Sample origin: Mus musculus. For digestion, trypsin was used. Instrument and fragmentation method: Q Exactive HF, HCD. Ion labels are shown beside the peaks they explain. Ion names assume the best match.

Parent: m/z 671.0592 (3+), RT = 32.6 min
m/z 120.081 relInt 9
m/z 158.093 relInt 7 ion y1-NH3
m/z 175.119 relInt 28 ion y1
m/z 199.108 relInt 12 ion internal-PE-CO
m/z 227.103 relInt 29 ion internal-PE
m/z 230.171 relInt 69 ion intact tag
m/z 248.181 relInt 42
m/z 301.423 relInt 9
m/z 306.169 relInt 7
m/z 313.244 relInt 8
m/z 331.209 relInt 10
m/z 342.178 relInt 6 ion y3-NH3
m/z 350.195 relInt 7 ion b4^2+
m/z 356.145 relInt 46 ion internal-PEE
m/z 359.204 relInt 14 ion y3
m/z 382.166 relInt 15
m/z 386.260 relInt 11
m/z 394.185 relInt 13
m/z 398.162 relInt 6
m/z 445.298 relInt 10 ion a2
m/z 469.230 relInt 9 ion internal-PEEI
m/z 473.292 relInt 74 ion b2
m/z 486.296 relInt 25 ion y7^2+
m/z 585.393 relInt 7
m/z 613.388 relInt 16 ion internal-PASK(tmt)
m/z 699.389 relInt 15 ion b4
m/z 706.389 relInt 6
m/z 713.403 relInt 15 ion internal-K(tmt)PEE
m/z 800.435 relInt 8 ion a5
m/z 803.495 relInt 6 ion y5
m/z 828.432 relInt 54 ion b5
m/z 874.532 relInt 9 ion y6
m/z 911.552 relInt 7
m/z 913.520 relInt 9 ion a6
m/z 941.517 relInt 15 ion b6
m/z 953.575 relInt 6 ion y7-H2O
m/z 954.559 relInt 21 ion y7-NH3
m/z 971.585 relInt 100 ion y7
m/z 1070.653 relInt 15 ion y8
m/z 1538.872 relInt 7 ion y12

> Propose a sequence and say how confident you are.
DK(tmt)PEEIVPASK(tmt)PSR
ID confidence: almost certain

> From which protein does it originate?
SH3 and multiple ankyrin repeat domains protein 2 (Shank2, Q80Z38), residues 395 to 408.